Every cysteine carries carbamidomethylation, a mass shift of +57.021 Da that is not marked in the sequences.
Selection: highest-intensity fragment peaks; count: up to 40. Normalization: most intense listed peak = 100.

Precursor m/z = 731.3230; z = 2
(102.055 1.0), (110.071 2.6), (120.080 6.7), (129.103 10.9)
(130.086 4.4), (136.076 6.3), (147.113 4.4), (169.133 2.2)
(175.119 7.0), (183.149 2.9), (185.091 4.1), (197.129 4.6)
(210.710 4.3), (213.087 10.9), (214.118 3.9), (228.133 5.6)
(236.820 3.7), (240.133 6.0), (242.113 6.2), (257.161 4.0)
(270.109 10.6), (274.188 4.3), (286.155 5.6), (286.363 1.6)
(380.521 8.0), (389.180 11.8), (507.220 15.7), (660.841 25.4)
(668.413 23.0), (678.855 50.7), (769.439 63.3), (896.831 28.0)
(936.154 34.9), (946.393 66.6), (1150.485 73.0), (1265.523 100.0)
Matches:
- VPDGFFEYCAEK (highly likely, 90%)
Modified residues: only the fixed ones; Chemical formula: C67H92N14O21S; Precursor mass error: +2.2 ppm; Share of listed intensity explained: 52%; Cleavages seen: 5 of 11; Species: Chlamydomonas reinhardtii; Residues the ladder does not order: V1-P2, G4-F5, F6-Y8, C9-E11
Marked peaks:
  102.06 immonium E
  120.08 immonium F
  129.10 y1-H2O
  130.09 y1-NH3
  136.08 immonium Y
  147.11 y1
  169.13 a2
  185.09 int(PD-CO)
  197.13 b2
  213.09 int(PD)
  270.11 int(PDG)
  507.22 y4
  946.39 y7
  1150.49 y9
  1265.52 y10

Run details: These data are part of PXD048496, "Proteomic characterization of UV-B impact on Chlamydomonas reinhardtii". Species sampled: Chlamydomonas reinhardtii. Sample conditions: material: cells, membrane-enriched pellet; treatment: UV-B; time: 16 h; medium: High Salt Medium. Cleaved with trypsin. Instrument used: Q Exactive HF.